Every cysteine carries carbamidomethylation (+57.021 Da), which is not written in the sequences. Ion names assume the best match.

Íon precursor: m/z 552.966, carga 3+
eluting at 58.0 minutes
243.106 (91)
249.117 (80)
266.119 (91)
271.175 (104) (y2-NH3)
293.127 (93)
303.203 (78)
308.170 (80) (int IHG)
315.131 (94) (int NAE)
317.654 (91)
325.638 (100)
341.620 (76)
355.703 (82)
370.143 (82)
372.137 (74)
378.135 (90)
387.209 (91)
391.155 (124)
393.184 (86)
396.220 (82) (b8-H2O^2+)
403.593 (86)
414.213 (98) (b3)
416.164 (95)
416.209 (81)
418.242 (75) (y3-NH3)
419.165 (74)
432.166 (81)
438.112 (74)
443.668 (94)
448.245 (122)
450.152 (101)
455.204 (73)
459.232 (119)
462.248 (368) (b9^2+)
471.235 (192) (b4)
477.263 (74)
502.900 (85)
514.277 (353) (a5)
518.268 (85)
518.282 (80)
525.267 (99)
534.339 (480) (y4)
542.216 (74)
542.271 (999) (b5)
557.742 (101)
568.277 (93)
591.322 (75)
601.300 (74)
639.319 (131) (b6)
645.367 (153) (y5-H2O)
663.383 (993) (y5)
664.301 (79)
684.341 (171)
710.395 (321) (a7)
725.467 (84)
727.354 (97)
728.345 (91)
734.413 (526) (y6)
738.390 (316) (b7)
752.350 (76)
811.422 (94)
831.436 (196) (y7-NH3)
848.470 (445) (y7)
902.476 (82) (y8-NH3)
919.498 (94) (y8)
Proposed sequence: YIHGAPVANAEVFLR 0.99
Modifications: none; Formula: C77H117N21O20; Explained intensity: 62%; Cleavages seen: 9 of 14; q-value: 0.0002; Neutral mass: 1655.876 Da; Residues the ladder does not order: Y1-H3, V12-R15

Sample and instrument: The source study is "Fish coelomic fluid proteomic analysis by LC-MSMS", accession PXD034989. Peptides were generated by digestion with trypsin. Acquisition instrument: timsTOF Pro.